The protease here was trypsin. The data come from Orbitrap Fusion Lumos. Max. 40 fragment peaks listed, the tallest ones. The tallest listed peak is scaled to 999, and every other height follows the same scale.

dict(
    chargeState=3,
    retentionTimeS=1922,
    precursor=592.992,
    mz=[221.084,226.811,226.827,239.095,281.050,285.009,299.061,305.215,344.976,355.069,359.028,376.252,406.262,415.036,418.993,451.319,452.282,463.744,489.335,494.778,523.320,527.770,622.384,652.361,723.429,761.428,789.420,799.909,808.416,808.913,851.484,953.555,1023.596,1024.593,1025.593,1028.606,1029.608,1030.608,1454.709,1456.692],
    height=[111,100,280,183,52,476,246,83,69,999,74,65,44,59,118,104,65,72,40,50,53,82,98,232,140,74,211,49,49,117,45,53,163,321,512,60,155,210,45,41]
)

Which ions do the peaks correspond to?
451.319: y1
622.384: y3
723.429: y4
851.484: y5
494.778: y6^2+
452.282: b1
523.320: b2
652.361: b3
789.420: b4
463.744: b5^2+
527.770: b6^2+
761.428: a4
305.215: whole tag

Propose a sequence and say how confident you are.
#1 [+304.2071]-FAEHHQTGNK[+304.2071] (0.99)